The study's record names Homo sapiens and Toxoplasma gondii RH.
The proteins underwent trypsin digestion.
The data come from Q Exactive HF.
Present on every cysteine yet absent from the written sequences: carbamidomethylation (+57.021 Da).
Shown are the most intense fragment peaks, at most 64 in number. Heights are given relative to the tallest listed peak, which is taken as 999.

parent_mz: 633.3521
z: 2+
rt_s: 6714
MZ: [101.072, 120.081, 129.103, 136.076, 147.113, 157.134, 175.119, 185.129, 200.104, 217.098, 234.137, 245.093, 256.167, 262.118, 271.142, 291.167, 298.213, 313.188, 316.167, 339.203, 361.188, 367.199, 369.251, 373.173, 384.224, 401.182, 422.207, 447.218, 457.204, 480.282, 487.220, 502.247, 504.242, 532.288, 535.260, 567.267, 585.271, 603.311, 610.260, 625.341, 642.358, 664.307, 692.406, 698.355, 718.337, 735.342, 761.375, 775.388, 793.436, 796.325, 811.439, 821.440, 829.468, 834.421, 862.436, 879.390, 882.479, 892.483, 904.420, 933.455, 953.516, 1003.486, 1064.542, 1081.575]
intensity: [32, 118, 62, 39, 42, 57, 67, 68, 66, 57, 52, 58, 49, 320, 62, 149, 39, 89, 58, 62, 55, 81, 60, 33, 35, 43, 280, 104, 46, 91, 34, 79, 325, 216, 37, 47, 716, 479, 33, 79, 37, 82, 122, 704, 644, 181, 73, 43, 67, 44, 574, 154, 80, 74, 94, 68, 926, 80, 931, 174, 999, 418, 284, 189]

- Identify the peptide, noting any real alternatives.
  LAQAALLYMGSK (99%)

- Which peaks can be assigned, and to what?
  101.072 = Imm-Q; 129.103 = y1-H2O; 136.076 = Imm-Y; 147.113 = y1; 157.134 = a2; 185.129 = b2; 200.104 = int(AQ); 256.167 = int(AAL); 271.142 = int(AQA); 291.167 = y3; 298.213 = int(ALL); 313.188 = b3; 367.199 = b4-NH3; 369.251 = int(AALL); 384.224 = b4; 422.207 = y4; 532.288 = y10-H2O^2; 585.271 = y5; 698.355 = y6; 793.436 = y7-H2O; 811.439 = y7; 882.479 = y8; 953.516 = y9; 1064.542 = y10-NH3; 1081.575 = y10

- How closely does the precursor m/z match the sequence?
  From the calculated m/z, 633.3497, an error of +3.7 ppm follows.

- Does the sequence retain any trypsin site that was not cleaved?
  No missed cleavages.

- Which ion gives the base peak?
  The identity of the m/z 953.516 peak is y9: the last 9 residues (AALLYMGSK), charge 1+.